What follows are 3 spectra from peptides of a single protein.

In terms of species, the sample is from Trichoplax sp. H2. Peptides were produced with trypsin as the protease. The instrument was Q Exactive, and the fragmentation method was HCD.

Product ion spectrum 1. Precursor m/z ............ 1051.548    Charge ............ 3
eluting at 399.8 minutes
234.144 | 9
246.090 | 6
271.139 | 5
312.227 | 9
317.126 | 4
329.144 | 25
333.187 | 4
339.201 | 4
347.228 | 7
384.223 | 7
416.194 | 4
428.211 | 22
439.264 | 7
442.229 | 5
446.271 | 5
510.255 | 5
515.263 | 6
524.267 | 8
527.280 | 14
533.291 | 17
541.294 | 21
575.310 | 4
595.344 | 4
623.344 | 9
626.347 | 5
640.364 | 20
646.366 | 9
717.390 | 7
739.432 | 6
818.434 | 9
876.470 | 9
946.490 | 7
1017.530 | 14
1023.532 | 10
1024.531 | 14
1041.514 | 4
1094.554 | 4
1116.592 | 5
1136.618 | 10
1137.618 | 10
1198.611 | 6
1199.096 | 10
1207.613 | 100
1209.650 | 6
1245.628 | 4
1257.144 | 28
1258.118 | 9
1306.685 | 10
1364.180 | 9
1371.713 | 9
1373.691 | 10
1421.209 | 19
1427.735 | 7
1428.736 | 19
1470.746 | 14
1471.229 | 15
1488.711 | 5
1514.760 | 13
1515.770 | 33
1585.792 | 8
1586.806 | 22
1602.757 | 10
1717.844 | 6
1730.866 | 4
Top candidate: VIVNDVVPESVSALKNDGAEVAQTAAELASR, 99%
Fragment ions:
234.144 | 9 = unknown
246.090 | 6 = unknown
271.139 | 5 = unknown
312.227 | 9 = b3
317.126 | 4 = unknown
329.144 | 25 = int(VND)
333.187 | 4 = y3
339.201 | 4 = unknown
347.228 | 7 = unknown
384.223 | 7 = unknown
416.194 | 4 = unknown
428.211 | 22 = int(VNDV)
439.264 | 7 = unknown
442.229 | 5 = int(IVND)
446.271 | 5 = y4
510.255 | 5 = unknown
515.263 | 6 = unknown
524.267 | 8 = b5-NH3
527.280 | 14 = unknown
533.291 | 17 = unknown
541.294 | 21 = b5
575.310 | 4 = y5
595.344 | 4 = unknown
623.344 | 9 = b6-NH3
626.347 | 5 = unknown
640.364 | 20 = b6
646.366 | 9 = unknown
717.390 | 7 = y7
739.432 | 6 = b7
818.434 | 9 = y8
876.470 | 9 = unknown
946.490 | 7 = y9
1017.530 | 14 = y10
1023.532 | 10 = unknown
1024.531 | 14 = unknown
1041.514 | 4 = unknown
1094.554 | 4 = y22++
1116.592 | 5 = y11
1136.618 | 10 = unknown
1137.618 | 10 = unknown
1198.611 | 6 = y24-H2O++
1199.096 | 10 = y24-NH3++
1207.613 | 100 = y24++
1209.650 | 6 = unknown
1245.628 | 4 = y12
1257.144 | 28 = y25++
1258.118 | 9 = unknown
1306.685 | 10 = y26++
1364.180 | 9 = y27++
1371.713 | 9 = unknown
1373.691 | 10 = y14
1421.209 | 19 = y28++
1427.735 | 7 = unknown
1428.736 | 19 = unknown
1470.746 | 14 = y29++
1471.229 | 15 = unknown
1488.711 | 5 = y15
1514.760 | 13 = unknown
1515.770 | 33 = unknown
1585.792 | 8 = unknown
1586.806 | 22 = unknown
1602.757 | 10 = y16
1717.844 | 6 = unknown
1730.866 | 4 = y17
Likely co-fragmented peptide: LGVNMASGYALFTEIGEISK (2+), giving y2 234.144, y3 347.228, b4 384.223, b5 515.263, y5 533.291, y9 1023.532, y10 1136.618, y13 1427.735, y14 1514.760

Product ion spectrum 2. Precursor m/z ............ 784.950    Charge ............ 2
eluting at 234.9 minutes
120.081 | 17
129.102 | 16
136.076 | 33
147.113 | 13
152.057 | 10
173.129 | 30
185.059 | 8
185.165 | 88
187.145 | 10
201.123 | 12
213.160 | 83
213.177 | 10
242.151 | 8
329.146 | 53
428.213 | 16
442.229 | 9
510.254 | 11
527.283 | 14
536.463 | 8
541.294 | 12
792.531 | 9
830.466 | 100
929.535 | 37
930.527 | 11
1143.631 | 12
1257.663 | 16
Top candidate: VIVNDVVPESVSALK, 99%
Fragment ions:
120.081 | 17 = unknown
129.102 | 16 = y1-H2O
136.076 | 33 = unknown
147.113 | 13 = y1
152.057 | 10 = unknown
173.129 | 30 = unknown
185.059 | 8 = unknown
185.165 | 88 = a2
187.145 | 10 = unknown
201.123 | 12 = unknown
213.160 | 83 = b2
213.177 | 10 = unknown
242.151 | 8 = unknown
329.146 | 53 = int(VND)
428.213 | 16 = int(VNDV)
442.229 | 9 = int(IVND)
510.254 | 11 = unknown
527.283 | 14 = unknown
536.463 | 8 = unknown
541.294 | 12 = b5
792.531 | 9 = unknown
830.466 | 100 = y8
929.535 | 37 = y9
930.527 | 11 = unknown
1143.631 | 12 = y11
1257.663 | 16 = y12

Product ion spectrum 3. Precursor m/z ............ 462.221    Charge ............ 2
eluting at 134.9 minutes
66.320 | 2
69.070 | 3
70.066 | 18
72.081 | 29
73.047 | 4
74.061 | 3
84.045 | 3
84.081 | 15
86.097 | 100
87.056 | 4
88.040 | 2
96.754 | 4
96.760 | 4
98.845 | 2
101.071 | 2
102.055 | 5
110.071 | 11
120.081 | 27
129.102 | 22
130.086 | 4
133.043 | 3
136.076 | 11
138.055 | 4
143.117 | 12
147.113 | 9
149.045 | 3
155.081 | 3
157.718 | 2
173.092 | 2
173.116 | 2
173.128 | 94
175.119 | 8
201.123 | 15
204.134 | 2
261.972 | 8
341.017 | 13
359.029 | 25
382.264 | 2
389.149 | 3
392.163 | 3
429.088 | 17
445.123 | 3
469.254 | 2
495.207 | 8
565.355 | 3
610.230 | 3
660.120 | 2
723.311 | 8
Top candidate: SILDC(cam)MGK, 99%
Fragment ions:
66.320 | 2 = unknown
69.070 | 3 = unknown
70.066 | 18 = unknown
72.081 | 29 = unknown
73.047 | 4 = unknown
74.061 | 3 = unknown
84.045 | 3 = unknown
84.081 | 15 = imm K-NH3
86.097 | 100 = imm L/I
87.056 | 4 = unknown
88.040 | 2 = imm D
96.754 | 4 = unknown
96.760 | 4 = unknown
98.845 | 2 = unknown
101.071 | 2 = unknown
102.055 | 5 = unknown
110.071 | 11 = unknown
120.081 | 27 = unknown
129.102 | 22 = y1-H2O
130.086 | 4 = y1-NH3
133.043 | 3 = imm C(cam)
136.076 | 11 = unknown
138.055 | 4 = unknown
143.117 | 12 = unknown
147.113 | 9 = y1
149.045 | 3 = unknown
155.081 | 3 = unknown
157.718 | 2 = unknown
173.092 | 2 = unknown
173.116 | 2 = unknown
173.128 | 94 = a2
175.119 | 8 = unknown
201.123 | 15 = b2
204.134 | 2 = y2
261.972 | 8 = unknown
341.017 | 13 = unknown
359.029 | 25 = unknown
382.264 | 2 = unknown
389.149 | 3 = int(LDC(cam))
392.163 | 3 = unknown
429.088 | 17 = unknown
445.123 | 3 = unknown
469.254 | 2 = unknown
495.207 | 8 = y4
565.355 | 3 = unknown
610.230 | 3 = y5
660.120 | 2 = unknown
723.311 | 8 = y6

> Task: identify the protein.
3-hydroxyisobutyrate dehydrogenase, mitochondrial (TRIADDRAFT_50898, B3S8J7, Trichoplax adhaerens).

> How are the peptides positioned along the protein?
VIVNDVVPESVSALK (16-30), VIVNDVVPESVSALKNDGAEVAQTAAELASR (16-46), SILDCMGK (138-145).

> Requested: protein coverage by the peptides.
A total of 39 of 285 residues (14%).